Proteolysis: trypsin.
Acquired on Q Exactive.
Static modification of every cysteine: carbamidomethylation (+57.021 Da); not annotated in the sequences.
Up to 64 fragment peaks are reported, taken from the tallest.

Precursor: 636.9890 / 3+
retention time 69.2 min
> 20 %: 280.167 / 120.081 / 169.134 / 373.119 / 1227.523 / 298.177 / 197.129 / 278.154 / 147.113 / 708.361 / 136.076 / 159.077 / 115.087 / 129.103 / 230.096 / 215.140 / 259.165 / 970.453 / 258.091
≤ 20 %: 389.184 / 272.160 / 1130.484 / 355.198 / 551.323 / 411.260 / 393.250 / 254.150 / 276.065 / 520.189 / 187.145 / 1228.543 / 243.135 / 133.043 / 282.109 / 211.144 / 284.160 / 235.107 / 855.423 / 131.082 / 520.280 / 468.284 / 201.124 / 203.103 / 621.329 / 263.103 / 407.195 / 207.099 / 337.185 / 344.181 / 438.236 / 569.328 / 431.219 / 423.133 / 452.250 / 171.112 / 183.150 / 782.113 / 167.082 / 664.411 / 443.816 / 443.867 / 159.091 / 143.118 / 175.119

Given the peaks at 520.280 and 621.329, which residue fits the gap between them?
Peak-to-peak difference 101.049; matches threonine (T), residue mass 101.048.

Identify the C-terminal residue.
Lysine (K).

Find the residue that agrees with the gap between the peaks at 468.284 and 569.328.
Delta = 101.044; match: threonine (T) (residue mass 101.048).

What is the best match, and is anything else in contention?
TGLPVTLPCDFSTLEMK
Estimated confidence: secure

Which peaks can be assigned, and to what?
F immonium (120.081), y1-H2O+ (129.103), a2+ (131.082), C(cam) immonium (133.043), y1+ (147.113), b2+ (159.077), b3-H2O+ (254.150), b3+ (272.160), y2+ (278.154), PVT-H2O internal (280.167), PVT internal (298.177), TLE internal (344.181), PCD internal (373.119), y3-H2O+ (389.184), y3+ (407.195), LPVT internal (411.260), CDF internal (423.133), b5+ (468.284), PCDF internal (520.189), y4+ (520.280), b6-H2O+ (551.323), b6+ (569.328), y5+ (621.329), b7-H2O+ (664.411), y6+ (708.361), y7+ (855.423), y8+ (970.453), y9+ (1130.484), y10+ (1227.523)

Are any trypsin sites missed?
It has none.